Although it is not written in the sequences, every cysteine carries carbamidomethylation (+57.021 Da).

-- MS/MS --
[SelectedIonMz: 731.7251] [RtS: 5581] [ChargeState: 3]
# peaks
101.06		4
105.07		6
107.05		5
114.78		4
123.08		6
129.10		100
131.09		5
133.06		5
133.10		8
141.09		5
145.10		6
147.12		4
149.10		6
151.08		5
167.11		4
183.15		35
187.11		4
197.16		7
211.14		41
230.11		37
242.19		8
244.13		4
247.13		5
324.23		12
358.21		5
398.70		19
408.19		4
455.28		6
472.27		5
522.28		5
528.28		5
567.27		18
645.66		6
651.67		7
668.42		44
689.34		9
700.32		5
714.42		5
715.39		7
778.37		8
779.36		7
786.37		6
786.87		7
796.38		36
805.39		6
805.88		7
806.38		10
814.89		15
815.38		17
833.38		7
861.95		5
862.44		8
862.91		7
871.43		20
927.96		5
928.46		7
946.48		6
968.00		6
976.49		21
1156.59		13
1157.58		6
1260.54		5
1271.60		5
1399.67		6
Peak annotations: y2 230.11, b2 242.19, int(IPL) 324.23, y3 358.21, y7²⁺ 398.70, y7-H2O 778.37, y7-NH3 779.36, y14²⁺ 786.37, y14²⁺ 13C 786.87, y7 796.38, y15-H2O²⁺ 805.88, y15-NH3²⁺ 806.38, y15²⁺ 814.89, y15²⁺ 13C 815.38, y16-NH3²⁺ 862.91, y16²⁺ 871.43, y17²⁺ 927.96, y17²⁺ 13C 928.46, y18-NH3²⁺ 968.00, y18²⁺ 976.49, y11 1260.54
Candidate: KIPLLGPTLED(-18.01)HTPPEDKPN
Certainty: 15%
Also possible: KIPLLGPTLEDHT(-18.01)PPEDKPN (10%); KIPLLGPTLE(-18.01)DHTPPEDKPN (5%); KIPLLGPT(-18.01)LEDHTPPEDKPN (5%)
Precursor neutral mass: 2192.153 Da

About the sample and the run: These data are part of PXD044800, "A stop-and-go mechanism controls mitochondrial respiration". The analysed material came from Saccharomyces cerevisiae. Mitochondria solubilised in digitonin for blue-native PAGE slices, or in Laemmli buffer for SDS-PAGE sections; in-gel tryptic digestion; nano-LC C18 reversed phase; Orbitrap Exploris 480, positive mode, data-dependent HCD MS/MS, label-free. Recorded for this sample: material: mitochondria. The protease here was trypsin. The peptides were measured on Orbitrap Exploris 480.